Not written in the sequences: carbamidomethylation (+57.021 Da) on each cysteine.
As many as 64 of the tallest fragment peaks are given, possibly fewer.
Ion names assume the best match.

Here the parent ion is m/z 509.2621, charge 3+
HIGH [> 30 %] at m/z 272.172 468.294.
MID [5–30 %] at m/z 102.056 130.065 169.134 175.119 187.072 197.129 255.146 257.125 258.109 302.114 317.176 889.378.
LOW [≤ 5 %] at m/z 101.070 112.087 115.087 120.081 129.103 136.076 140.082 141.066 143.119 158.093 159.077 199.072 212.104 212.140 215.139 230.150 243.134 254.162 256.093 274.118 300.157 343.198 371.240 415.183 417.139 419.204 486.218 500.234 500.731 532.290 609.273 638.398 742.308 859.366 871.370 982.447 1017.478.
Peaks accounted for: 175.119 (y1); 272.172 (y2); 371.240 (y3); 468.294 (y4); 638.398 (y6); 258.109 (b3); 486.218 (b5); 158.093 (y1-NH3); 254.162 (y2-H2O); 255.146 (y2-NH3); 101.070 (a2); 141.066 (internal TG-H2O); 159.077 (internal TG); 169.134 (internal PV-CO); 187.072 (internal GE); 197.129 (internal PV); 215.139 (internal EI-CO); 243.134 (internal EI); 274.118 (internal DW-CO); 300.157 (internal GEI); 302.114 (internal DW); 415.183 (internal GEID); 417.139 (internal DWD); 102.056 (imm E); 112.087 (imm R-NH3)
Match: AGEIDWDTGIPVPR
Reliability: very strong, 99%
Elemental formula: C68H104N18O22
Theoretical neutral mass: 1524.7573 Da
Matched intensity: 74%
Bonds covered: 7 of 13
Protein match: Solute-binding protein family 5 domain-containing protein (HMPREF9195_01266, A0AA87NS15)
Observed mass: 1524.764 Da

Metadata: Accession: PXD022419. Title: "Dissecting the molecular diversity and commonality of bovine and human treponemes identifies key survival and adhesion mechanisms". Cleavage enzyme: trypsin. The mass spectrometer used for acquisition was Q Exactive.